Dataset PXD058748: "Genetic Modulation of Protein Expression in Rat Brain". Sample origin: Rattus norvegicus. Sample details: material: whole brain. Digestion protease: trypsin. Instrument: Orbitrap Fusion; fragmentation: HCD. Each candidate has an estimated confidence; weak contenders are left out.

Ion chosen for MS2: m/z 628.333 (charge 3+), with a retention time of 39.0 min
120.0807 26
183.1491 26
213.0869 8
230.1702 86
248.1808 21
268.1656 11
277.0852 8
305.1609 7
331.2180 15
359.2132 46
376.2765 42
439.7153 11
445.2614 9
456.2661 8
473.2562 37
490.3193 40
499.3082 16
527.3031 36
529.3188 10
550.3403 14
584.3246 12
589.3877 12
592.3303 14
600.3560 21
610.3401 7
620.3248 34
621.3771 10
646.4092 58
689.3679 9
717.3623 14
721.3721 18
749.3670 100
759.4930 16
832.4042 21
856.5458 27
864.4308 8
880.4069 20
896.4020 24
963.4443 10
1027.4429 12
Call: (tmt)-GGEFEMM(ox)PLGVNK(tmt)
Probability correct: 0.50
Could also be: (tmt)-GGEFEM(ox)MPLGVNK(tmt) (0.50)
Too few site-determining ions to place the modification firmly.
Organism: Rattus norvegicus
Labelled peaks under the best match:
376.2765 y1
490.3193 y2
589.3877 y3
646.4092 y4
759.4930 y5
856.5458 y6
473.2562 b3
620.3248 b4
749.3670 b5
880.4069 b6
1027.4429 b7
963.4443 b7-CH4SO
445.2614 a3
592.3303 a4
721.3721 a5
268.1656 int PLG
120.0807 imm. F
230.1702 intact tag